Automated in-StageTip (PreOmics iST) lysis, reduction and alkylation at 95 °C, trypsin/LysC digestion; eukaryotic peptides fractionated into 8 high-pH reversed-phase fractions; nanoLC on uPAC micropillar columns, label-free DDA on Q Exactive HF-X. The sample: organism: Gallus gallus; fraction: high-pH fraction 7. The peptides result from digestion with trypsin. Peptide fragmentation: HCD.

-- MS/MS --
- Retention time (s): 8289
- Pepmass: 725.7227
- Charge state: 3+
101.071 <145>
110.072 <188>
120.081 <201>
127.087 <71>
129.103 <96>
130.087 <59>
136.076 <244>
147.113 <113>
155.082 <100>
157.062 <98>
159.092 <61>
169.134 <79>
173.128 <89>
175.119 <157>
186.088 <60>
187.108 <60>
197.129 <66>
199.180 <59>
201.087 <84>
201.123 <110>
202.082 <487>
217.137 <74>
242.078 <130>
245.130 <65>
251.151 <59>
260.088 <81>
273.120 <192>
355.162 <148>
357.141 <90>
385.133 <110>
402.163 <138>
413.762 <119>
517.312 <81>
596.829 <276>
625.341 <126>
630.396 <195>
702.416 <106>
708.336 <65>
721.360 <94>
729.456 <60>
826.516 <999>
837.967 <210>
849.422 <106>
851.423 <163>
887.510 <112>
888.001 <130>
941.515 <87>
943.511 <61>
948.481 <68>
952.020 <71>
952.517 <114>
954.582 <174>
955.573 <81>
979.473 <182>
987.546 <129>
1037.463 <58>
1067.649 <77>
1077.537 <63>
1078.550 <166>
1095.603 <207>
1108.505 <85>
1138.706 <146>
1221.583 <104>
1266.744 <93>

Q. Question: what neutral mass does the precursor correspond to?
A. (m/z − 1.00728) × 3 = 2174.146 Da.

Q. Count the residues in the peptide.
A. The peptide is 20 residues long.

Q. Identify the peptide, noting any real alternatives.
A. {"SNAEVAEAHQALQPVLQTIR": 0.99}

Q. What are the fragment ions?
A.
- Q immonium, 101.071
- H immonium, 110.072
- internal-PV-CO, 169.134
- y1, 175.119
- internal-NA, 186.088
- internal-PV, 197.129
- internal-AE, 201.087
- b2, 202.082
- b3, 273.120
- b4-NH3, 385.133
- b4, 402.163
- y7²⁺, 413.762
- y4, 517.312
- y5, 630.396
- y12²⁺, 702.416
- y6, 729.456
- y7, 826.516
- y15²⁺, 837.967
- y16²⁺, 887.510
- y17-NH3²⁺, 943.511
- y17²⁺, 952.020
- y17²⁺ 13C, 952.517
- y8, 954.582
- y18²⁺, 987.546
- b10, 1037.463
- y9, 1067.649
- b11, 1108.505
- y10, 1138.706
- b12, 1221.583
- y11, 1266.744

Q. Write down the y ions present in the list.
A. y1, y4, y5, y6, y7, y8, y9, y10, y11, y12, y15, y16, y17 and y18.

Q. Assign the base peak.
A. m/z 826.516: y7, the last 7 residues (PVLQTIR), charge 1+.

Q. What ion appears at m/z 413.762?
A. That peak, m/z 413.762, is y7²⁺: the last 7 residues (PVLQTIR), charge 2+.